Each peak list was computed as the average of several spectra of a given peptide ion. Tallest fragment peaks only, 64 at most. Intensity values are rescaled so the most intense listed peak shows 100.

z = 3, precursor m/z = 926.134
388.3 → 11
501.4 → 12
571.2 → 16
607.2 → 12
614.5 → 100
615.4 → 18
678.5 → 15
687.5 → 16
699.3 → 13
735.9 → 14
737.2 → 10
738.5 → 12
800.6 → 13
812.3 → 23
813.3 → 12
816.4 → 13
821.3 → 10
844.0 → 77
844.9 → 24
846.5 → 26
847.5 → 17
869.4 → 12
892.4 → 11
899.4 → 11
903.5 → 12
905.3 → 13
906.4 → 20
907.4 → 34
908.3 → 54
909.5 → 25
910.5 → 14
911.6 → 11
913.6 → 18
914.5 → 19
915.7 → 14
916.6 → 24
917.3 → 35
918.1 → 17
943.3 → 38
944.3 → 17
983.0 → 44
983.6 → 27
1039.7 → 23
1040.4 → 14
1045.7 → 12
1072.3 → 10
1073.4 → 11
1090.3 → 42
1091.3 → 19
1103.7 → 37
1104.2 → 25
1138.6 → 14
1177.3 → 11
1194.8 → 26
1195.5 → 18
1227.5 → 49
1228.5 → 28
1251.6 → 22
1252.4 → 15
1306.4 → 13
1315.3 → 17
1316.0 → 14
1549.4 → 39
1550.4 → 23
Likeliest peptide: IQETVQLMFSEDQPGGSLEWLLQK
ID confidence: 99%
Close rivals: n/a
Modified residues: none
Formula: C124H194N30O40S
Theoretical neutral mass: 2775.3789 Da
Cleavages seen: 14 of 23
Fragment ions:
b5	571.2
y11++	614.5
y12++	678.5
b6	699.3
y13++	735.9
b7	812.3
b7 iso1	813.3
y6	816.4
y15++	844.0
y16-H2O++	908.3
y16++	917.3
b8	943.3
b8 iso1	944.3
y17++	983.0
y18++	1039.7
b9-H2O	1072.3
y9	1073.4
b9	1090.3
b9 iso1	1091.3
y19++	1103.7
b20++	1138.6
b10	1177.3
y11	1227.5
y11 iso1	1228.5
b22++	1251.6
b11	1306.4
b23++	1316.0

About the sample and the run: Taxon: Rattus norvegicus. Fragmented by CID. Fragment masses are of low resolution, good to about 0.5 m/z.